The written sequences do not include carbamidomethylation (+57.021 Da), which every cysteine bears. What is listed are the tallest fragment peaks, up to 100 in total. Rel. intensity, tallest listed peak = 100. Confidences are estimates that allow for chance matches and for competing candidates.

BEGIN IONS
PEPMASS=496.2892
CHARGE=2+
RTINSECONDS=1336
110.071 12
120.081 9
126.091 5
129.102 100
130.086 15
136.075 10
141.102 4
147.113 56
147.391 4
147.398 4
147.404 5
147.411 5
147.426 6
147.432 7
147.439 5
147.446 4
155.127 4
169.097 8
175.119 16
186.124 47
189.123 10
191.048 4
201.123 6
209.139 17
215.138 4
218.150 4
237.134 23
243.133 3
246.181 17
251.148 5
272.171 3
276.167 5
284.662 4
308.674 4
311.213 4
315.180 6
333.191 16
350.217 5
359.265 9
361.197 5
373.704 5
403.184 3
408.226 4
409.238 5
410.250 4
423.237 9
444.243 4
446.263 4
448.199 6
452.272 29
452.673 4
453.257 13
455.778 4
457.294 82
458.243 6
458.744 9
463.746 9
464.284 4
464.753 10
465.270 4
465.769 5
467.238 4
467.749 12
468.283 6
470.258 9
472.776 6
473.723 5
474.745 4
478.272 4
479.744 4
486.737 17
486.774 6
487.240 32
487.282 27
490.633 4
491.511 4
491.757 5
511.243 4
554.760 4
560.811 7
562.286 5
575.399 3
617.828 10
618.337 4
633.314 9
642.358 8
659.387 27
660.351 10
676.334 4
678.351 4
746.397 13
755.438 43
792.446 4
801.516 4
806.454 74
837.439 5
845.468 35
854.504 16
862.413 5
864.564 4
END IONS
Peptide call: GKFYHLVK
Est. probability: 95%
PTMs: none; Calculated mass: 990.5651 Da; Measured neutral mass: 990.564 Da; Residues whose order the peaks leave open: G1-K2, Y4-H5
Peak assignments: y1 = 147.11, y2 = 246.18, y3 = 359.27, y5 = 659.39, y6 = 806.45, b2 = 186.12, b3 = 333.19, b5 = 633.31, b6 = 746.40, b6++ = 373.70, b7 = 845.47, b7++ = 423.24, y1-H2O = 129.10, y1-NH3 = 130.09, y5-NH3 = 642.36, b2-NH3 = 169.10, b3-H2O = 315.18, precursor-H2O++ = 487.28, int HLV = 350.22, int FYH = 448.20, Imm-H = 110.07, Imm-F = 120.08, Imm-Y = 136.08

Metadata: Sample details: run type: standard. Precursor fragmentation: HCD. Sample: chemically synthesised peptides.